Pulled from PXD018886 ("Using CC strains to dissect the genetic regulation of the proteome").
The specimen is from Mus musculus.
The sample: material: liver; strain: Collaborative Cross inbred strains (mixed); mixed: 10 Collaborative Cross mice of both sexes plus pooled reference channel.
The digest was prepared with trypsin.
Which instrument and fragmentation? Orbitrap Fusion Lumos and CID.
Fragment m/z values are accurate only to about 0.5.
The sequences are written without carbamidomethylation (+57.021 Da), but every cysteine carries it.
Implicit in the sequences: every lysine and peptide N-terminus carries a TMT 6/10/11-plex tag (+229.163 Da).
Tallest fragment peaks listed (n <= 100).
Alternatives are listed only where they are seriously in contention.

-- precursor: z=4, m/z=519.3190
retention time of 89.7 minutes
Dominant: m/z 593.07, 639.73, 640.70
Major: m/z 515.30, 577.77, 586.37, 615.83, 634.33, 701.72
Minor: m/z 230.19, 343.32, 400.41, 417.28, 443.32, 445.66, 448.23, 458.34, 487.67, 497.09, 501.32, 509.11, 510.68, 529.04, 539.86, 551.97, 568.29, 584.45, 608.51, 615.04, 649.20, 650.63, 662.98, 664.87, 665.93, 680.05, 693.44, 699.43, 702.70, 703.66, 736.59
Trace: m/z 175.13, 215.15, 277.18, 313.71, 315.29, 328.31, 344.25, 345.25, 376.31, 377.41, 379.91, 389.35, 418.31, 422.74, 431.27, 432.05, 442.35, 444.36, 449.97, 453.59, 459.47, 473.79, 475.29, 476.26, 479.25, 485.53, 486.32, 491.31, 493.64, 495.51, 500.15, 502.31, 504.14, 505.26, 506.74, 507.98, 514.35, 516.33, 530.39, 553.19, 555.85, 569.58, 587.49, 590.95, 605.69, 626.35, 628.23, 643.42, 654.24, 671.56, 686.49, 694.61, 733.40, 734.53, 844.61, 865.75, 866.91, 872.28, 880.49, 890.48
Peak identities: 175.13 [y1 +R], 345.25 [y3 +LG], 458.34 [y4 +L], 699.43 [y6 +IQ], 529.04 [y7²⁺ +K], 593.07 [y8²⁺ +E], 343.32 [b1 +I], 400.41 [b2 +G], 515.30 [b3 +D], 733.40 [b5 +AF], 445.66 [b6²⁺ +R], 539.86 [b10³⁺], 634.33 [b13³⁺ +LLG], 315.29 [a1], 568.29 [b4-H2O or y5-H2O], 586.37 [y5 or b4], 459.47 [y4 isotope], 516.33 [b3 isotope], 734.53 [b5 isotope]
Best match: IGDAFREKIQLLGR (0.99)
Modified residues: only the fixed ones | Molecular formula: C88[13C]8H162N24[15N]2O24 | Theoretical neutral mass: 2073.2464 Da | Error: +0.2 ppm | Matched intensity: 36% | Source protein: Alpha-aminoadipic semialdehyde dehydrogenase (Aldh7a1, Q9DBF1) | Location: 117-130 | Protein's organism: Mus musculus